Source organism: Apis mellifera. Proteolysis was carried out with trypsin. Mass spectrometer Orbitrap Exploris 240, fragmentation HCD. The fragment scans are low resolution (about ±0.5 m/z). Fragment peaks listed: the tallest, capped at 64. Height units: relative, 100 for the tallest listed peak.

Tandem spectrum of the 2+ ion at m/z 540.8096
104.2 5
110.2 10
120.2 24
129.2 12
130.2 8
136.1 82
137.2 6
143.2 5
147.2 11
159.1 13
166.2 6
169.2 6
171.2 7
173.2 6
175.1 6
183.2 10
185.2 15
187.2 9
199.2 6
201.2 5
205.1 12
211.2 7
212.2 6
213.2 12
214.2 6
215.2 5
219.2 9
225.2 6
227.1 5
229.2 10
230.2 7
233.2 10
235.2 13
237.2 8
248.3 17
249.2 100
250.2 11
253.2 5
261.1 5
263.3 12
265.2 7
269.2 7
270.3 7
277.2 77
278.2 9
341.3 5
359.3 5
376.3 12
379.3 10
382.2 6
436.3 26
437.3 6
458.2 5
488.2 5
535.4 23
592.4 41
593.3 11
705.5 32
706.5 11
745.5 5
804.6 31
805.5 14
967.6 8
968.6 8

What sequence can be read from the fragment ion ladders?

From precursor m/z 540.8096 and charge 2+, the neutral mass comes to 1079.605 Da.

Start at 19.018 (water plus a proton) and follow the y series from the C-terminus:
y1 147.2: +128.2 = K/Q
y2 248.3: +101.1 = T
y3 379.3: +131.0 = M
y4 436.3: +57.0 = G
y5 535.4: +99.1 = V
y6 592.4: +57.0 = G
y7 705.5: +113.1 = L/I
y8 804.6: +99.1 = V
y9 967.6: +163.0 = Y
From the end of the y ladder to the whole peptide (MH+): 113.0 = L/I

The b ladder begins at 1.007 (a proton) and is read from the N-terminus:
b2 277.2: +276.2 = tentatively E + F, or E + M(+15.99), or L/I + Y, order unknown
b3 376.3: +99.1 = V

We match the spectrum to IYVIGVGMTK, calculated mass 1079.605 Da. These steps cannot tell L from I or K from Q.

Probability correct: 0.99
Annotation:
  249.2 a2
  136.1 imm. Y
  277.2 b2
  592.4 y6
  705.5 y7
  804.6 y8
  436.3 y4
  535.4 y5
  248.3 y2
  805.5 y8 isotope
  129.2 y1-H2O
  376.3 b3
  706.5 y7 isotope
  147.2 y1
  593.3 y6 isotope
  379.3 y3
  967.6 y9
  437.3 y4 isotope
  104.2 imm. M
  359.3 b3-NH3